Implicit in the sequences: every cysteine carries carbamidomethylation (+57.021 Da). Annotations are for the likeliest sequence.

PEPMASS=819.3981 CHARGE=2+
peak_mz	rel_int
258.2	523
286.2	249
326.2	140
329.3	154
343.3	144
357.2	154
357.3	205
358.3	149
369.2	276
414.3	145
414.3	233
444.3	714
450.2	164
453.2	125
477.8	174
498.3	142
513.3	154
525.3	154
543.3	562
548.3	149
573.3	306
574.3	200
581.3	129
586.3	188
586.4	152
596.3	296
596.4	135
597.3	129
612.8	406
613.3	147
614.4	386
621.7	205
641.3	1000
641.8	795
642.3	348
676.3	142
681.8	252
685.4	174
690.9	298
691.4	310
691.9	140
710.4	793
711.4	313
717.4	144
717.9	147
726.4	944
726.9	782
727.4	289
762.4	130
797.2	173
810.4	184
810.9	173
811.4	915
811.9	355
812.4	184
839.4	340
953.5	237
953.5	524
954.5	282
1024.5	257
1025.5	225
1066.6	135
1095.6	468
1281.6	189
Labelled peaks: 343.3 [y_3 +APR], 444.3 [y_4 +T], 573.3 [y_5 +E], 710.4 [y_6 +H], 839.4 [y_7 +E], 953.5 [y_8 +N], 1024.5 [y_9 +A], 1095.6 [y_10 +A], 548.3 [y_10^2], 612.8 [y_11^2 +E], 1281.6 [y_12 +G], 641.3 [y_12^2], 690.9 [y_13^2 +V], 726.4 [y_14^2 +A], 258.2 [b_3 +SVA], 357.3 [b_4 +V], 414.3 [b_5 +G], 543.3 [b_6 +E], 614.4 [b_7 +A], 685.4 [b_8 +A], 326.2 [y_3-17], 525.3 [b_6-18], 596.3 [b_7-18], 329.3 [a_4], 586.3 [a_7], 810.4 [parent-18^2], 711.4 [y_6 13C], 954.5 [y_8 13C]
First choice: SVAVGEAANEHETAPR
Probability: 0.99
Modifications: none
Chemical formula: C67H108N22O26
Calculated mass: 1636.7805 Da
Intensity explained: 54%
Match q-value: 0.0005
Cleavage: one end was not made by the enzyme

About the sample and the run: Source species: Saccharomyces cerevisiae. The sample: strain: BY4741; material: isolated vacuoles; genotype: vps35 deletion; time: stationary phase. enzyme=trypsin. Fragment m/z values are accurate only to about 0.5.